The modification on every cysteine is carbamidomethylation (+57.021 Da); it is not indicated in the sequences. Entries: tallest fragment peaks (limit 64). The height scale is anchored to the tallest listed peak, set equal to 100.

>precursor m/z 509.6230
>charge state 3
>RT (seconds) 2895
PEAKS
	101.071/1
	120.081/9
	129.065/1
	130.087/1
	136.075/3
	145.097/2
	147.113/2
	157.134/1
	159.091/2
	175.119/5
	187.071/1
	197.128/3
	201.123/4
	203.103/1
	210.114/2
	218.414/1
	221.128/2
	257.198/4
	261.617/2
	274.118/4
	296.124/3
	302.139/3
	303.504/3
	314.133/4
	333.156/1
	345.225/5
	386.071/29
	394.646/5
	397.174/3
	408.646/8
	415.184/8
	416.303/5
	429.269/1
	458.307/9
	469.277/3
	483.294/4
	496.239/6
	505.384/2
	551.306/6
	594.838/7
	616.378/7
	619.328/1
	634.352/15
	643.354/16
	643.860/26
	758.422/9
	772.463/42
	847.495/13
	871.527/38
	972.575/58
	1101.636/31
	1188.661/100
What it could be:
* GALPSETVENLLRK | 99%
Modifications: none
Calculated monoisotopic mass: 1525.8464 Da
Matched intensity: 64%
Bond coverage: 9 of 13
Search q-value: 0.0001
Source protein: 30S ribosomal protein S16, chloroplastic (CHLRE_12g494450v5, A8JDN8)
Residues: 95-108
Protein's organism: Chlamydomonas reinhardtii
Neutral mass: 1525.847 Da
Marked peaks: a2 at 101.071 | b2 at 129.065 | y1-NH3 at 130.087 | y1 at 147.113 | int. TV at 201.123 | int. PSE-H2O at 296.124 | int. PSE at 314.133 | y3 at 416.303 | y9++ at 551.306 | y10++ at 594.838 | y11-H2O++ at 634.352 | y11++ at 643.354 | y6 at 772.463 | y7 at 871.527 | y8 at 972.575 | y9 at 1101.636 | y10 at 1188.661

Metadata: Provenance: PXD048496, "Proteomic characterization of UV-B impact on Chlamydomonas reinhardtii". Organism of origin: Chlamydomonas reinhardtii. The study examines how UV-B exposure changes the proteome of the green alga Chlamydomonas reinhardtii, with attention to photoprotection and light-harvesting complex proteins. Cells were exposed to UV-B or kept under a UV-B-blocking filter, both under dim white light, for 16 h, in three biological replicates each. Experimental condition: material: cells, membrane-enriched pellet; treatment: control (UV-B blocked); time: 16 h; medium: High Salt Medium. The enzyme used for digestion was trypsin. The peptides were measured on Q Exactive HF.